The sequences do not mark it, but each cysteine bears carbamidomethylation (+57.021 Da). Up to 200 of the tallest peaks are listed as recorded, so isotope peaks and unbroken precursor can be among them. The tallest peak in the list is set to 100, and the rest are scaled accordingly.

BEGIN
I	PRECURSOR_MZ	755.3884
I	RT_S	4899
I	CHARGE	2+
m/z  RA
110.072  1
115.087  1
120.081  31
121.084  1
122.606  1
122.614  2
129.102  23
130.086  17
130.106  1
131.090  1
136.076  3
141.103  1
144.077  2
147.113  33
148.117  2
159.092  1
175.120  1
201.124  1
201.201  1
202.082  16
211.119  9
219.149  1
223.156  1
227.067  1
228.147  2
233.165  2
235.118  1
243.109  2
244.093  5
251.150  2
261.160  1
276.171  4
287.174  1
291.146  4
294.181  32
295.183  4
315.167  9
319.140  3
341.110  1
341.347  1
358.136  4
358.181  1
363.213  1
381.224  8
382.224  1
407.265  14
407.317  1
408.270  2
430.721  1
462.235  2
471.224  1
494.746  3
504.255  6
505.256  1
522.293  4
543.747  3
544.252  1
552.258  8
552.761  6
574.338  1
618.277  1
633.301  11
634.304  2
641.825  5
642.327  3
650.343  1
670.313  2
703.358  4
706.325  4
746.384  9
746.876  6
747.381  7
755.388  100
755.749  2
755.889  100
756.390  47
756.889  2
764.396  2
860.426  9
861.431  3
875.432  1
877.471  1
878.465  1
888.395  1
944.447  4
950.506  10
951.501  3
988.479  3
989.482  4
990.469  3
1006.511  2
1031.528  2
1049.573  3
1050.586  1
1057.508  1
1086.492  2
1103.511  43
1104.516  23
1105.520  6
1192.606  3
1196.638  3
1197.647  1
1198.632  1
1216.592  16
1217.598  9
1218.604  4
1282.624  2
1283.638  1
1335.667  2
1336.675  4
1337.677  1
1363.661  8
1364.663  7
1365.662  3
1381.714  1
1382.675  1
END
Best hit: ARFEELNQDLFK 99%
Modifications: none
Precursor error: -0.1 ppm
Intensity explained: 84%
Bonds covered: 9 of 11
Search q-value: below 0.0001
Source protein: Uncharacterized protein (NEMVEDRAFT_v1g189485, A7SG65)
Residues: 300-311
Observed mass: 1508.762 Da
Matched peaks: 120.081 Imm-F, 121.084 Imm-F iso1, 129.102 y1-H2O, 130.086 y1-NH3, 130.106 y1-H2O iso1, 131.090 y1-NH3 iso1, 147.113 y1, 148.117 y1 iso1, 211.119 b2-NH3, 228.147 b2, 233.165 LF-CO internal, 243.109 NQ internal, 244.093 QD internal, 261.160 LF internal, 276.171 y2-H2O, 294.181 y2, 295.183 y2 iso1, 358.136 NQD internal, 358.181 b3-NH3, 407.265 y3, 408.270 y3 iso1, 430.721 b7 2+, 494.746 b8 2+, 504.255 b4, 505.256 b4 iso1, 522.293 y4, 543.747 b9-NH3 2+, 544.252 b9-NH3 2+ iso1, 552.258 b9 2+, 552.761 b9 2+ iso1, 633.301 b5, 634.304 b5 iso1, 641.825 y10 2+, 642.327 y10 2+ iso1, 650.343 y5, 746.384 b6, 746.876 p-NH3 2+, 747.381 p-NH3 2+ iso1, 755.388 p 2+, 755.889 p 2+ iso1, 756.390 p 2+ iso2, 756.889 p 2+ iso3, 764.396 y6, 860.426 b7, 861.431 b7 iso1, 877.471 y7, 988.479 b8, 989.482 y8-NH3, 1006.511 y8, 1086.492 b9-NH3, 1103.511 b9, 1104.516 b9 iso1, 1105.520 b9 iso2, 1216.592 b10, 1217.598 b10 iso1, 1218.604 b10 iso2, 1282.624 y10, 1283.638 y10 iso1, 1335.667 a11, 1363.661 b11, 1364.663 b11 iso1, 1365.662 b11 iso2

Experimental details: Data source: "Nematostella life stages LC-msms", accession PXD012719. The sample is from Nematostella vectensis. Digestion: trypsin. Fragmentation was carried out by HCD, with Q Exactive as the instrument.